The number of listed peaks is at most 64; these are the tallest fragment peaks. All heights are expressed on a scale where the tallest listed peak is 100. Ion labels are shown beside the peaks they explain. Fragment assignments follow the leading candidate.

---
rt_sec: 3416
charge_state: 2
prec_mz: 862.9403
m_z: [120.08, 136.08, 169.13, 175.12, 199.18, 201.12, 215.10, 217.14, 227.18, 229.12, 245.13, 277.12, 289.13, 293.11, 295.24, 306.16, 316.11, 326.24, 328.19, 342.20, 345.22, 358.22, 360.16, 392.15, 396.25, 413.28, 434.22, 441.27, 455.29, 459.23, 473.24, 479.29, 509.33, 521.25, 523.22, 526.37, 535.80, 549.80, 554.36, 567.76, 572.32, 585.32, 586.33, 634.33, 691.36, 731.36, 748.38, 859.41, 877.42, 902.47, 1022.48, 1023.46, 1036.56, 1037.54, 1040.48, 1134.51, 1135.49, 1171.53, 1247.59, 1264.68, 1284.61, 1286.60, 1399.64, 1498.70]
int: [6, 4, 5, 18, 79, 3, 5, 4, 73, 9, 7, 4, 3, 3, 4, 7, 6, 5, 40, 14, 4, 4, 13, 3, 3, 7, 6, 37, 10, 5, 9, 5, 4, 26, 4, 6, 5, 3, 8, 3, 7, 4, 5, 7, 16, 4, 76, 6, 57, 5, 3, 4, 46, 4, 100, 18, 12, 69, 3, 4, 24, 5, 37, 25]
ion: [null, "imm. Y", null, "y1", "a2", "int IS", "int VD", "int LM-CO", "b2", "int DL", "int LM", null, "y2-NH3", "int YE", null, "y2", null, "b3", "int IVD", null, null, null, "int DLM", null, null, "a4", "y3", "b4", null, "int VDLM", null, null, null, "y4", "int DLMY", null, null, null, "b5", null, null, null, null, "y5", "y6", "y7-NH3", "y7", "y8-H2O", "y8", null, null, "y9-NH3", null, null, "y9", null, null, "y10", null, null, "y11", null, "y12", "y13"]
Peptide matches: {"LIVDLMYEGGISQMR": "99%"}
Modified residues: none
Calculated monoisotopic mass: 1723.8637 Da
Share of listed intensity explained: 79%
Cleavages seen: 13 of 14
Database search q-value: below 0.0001

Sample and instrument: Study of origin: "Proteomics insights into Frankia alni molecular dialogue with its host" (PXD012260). The biological material was derived from Frankia alni ACN14a. Conditions of this sample: strain: ACN14a. Proteins were cut into peptides with trypsin. The instrument used was Q Exactive.